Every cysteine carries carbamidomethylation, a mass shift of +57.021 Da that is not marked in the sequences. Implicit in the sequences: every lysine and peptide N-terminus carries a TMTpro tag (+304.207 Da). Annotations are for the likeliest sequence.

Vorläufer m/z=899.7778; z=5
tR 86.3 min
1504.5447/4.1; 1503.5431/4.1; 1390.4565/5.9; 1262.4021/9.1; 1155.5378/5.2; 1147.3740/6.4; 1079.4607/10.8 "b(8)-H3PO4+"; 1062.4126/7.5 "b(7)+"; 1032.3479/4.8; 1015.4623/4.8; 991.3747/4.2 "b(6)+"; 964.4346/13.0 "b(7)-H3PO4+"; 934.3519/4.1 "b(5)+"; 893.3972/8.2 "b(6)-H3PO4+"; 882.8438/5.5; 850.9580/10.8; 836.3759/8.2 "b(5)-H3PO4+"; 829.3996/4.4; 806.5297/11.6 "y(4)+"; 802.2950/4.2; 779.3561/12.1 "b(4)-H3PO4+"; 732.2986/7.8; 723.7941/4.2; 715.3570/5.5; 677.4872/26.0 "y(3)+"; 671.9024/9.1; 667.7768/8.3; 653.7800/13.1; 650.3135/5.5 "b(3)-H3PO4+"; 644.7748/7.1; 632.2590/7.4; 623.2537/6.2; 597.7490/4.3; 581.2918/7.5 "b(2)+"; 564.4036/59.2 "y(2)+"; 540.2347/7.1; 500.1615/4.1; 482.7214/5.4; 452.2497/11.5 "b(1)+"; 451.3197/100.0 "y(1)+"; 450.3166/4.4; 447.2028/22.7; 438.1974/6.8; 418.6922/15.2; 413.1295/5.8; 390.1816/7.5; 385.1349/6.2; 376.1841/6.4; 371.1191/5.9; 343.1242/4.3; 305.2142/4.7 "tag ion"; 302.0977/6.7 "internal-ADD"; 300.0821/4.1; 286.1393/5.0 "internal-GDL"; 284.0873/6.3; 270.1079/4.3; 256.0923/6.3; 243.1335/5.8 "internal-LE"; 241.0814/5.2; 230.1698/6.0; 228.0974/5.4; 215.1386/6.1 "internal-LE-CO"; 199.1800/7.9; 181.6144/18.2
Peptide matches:
1) M[+15.9949]ES[+79.9663]EGGADDS[+79.9663]AEEGDLLDDDDNEDRGDDQLELIK [0.90]
Modifications: oxidation on M1, phosphorylation on S3 and phosphorylation on S10; Elemental formula: C162[13C]14H280N42[15N]4O84P2S; Monoisotopic mass: 4493.8599 Da; Precursor error: -1.6 ppm; Cleavages seen: 9 of 33; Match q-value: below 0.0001; Protein: Heterogeneous nuclear ribonucleoproteins C1/C2 (HNRNPC, P07910); Location: 251-284; Taxon: Homo sapiens; Measured neutral mass: 4493.853 Da; Residues the ladder does not order: S3-G5, D8-L30

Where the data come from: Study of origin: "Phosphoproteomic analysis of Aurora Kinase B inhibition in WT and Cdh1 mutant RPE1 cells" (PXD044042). The sample derives from Homo sapiens. The enzyme used for digestion was trypsin. Tandem mass spectra were obtained on Orbitrap Eclipse by means of HCD fragmentation.